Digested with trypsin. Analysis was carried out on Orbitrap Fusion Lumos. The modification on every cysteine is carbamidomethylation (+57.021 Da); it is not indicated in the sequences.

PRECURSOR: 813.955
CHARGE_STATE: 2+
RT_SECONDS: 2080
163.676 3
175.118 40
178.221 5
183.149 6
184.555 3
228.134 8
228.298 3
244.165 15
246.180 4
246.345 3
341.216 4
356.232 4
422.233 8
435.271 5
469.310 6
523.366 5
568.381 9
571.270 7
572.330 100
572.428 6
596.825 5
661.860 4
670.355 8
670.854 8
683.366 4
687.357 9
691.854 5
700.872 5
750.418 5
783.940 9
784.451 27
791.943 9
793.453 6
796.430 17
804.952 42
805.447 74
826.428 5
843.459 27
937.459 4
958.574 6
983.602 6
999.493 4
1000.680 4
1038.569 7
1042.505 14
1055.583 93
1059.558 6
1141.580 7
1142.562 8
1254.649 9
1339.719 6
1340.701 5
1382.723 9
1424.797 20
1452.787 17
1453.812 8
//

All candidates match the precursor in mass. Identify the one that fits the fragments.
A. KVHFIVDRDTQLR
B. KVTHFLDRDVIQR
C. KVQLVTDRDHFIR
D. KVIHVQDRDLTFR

Select C (KVQLVTDRDHFIR). Match counts for b and y ions: 4 for A, 2 for B, 15 for C and 2 for D.

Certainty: 0.99
What each peak is:
- 572.330: y4
- 1055.583: b9
- 805.447: precursor-NH3++
- 804.952: precursor-H2O++
- 175.118: y1
- 784.451: b7
- 843.459: y6
- 1424.797: a12
- 1452.787: b12
- 1042.505: y8-NH3
- 687.357: y5
- 1382.723: y11-NH3
- 568.381: b5
- 1254.649: y10-NH3
- 422.233: y6++
- 670.854: b11++ isotope
- 670.355: b11++
- 228.134: VQ internal
- 1141.580: y9-NH3
- 1339.719: b11
- 469.310: b4
- 826.428: y6-NH3
- 596.825: b10++
- 691.854: y11-NH3++
- 435.271: y3
- 356.232: b3
- 341.216: VQL internal